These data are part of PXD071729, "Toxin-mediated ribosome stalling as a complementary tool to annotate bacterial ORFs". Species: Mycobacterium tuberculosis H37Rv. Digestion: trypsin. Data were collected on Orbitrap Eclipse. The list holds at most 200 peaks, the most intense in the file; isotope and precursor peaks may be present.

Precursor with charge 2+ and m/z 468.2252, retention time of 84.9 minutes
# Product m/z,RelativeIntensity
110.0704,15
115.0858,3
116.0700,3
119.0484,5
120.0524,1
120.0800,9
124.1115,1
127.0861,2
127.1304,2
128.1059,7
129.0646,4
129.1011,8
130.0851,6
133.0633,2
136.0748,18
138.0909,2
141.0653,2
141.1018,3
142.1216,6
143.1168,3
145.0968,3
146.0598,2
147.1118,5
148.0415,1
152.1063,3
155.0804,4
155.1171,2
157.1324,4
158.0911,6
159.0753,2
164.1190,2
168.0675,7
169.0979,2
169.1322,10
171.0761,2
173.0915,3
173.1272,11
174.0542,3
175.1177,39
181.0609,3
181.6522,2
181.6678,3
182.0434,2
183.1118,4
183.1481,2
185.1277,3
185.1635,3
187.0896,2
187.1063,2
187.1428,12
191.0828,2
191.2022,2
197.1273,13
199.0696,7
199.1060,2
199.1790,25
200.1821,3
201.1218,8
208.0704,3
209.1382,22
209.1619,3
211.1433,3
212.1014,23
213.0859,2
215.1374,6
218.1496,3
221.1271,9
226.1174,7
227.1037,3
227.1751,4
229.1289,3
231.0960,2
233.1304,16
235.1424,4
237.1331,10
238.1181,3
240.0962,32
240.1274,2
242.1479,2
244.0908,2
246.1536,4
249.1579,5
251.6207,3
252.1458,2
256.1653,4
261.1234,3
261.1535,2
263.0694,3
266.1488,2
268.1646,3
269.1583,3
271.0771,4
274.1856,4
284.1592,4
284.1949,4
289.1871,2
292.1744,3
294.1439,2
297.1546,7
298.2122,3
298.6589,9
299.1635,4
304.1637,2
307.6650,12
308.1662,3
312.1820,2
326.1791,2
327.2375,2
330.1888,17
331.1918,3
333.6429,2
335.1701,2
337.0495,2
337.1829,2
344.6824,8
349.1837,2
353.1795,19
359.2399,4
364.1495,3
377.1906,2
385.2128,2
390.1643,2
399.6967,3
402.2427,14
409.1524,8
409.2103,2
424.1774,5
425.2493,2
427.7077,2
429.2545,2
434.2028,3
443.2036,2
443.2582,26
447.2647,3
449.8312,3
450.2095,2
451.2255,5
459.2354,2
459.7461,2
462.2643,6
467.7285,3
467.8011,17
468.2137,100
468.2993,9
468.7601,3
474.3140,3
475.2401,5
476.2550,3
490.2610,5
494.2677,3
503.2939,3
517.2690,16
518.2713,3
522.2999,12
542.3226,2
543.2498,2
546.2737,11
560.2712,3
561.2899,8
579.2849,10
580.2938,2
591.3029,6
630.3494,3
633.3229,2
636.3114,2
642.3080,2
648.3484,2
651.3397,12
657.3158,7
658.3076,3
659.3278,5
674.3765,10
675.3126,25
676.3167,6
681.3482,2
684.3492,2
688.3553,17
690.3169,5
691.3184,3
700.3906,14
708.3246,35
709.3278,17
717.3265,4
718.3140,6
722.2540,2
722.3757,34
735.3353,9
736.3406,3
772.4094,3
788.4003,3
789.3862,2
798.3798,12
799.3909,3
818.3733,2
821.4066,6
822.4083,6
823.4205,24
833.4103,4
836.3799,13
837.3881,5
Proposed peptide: M[Oxidation]IEAYHR
Confidence: very strong, 99%
PTMs: oxidation on M1; Chemical formula: C40H62N12O12S; Mass error: +2.9 ppm; Share of listed intensity explained: 13%; Cleavages seen: 5 of 6; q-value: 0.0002; From protein: Fructose-1,6-bisphosphatase class 2 (glpX, P9WN21); Location: 333-339; Protein's organism: Mycobacterium tuberculosis; Neutral mass: 934.436 Da; Stretches of unproven order: Y5-H6
Fragment assignments:
y1: 175.12
y5: 675.31
imm(Y): 136.07
a2: 233.13
imm(H): 110.07
b2-CH4SO: 197.13
y4: 546.27
y1-NH3: 158.09
y5 isotope: 676.32
y3: 475.24
y6: 788.40
b5-CH4SO: 560.27
b2: 261.12
b3: 390.16
Likely also present: HVASVPGAAK, charge 2, m/z 468.77; its peaks: y1 147.11, y2 218.15, b2 237.13, y3 289.19, y5 443.26, b5 494.27, y6 542.32, y8 700.39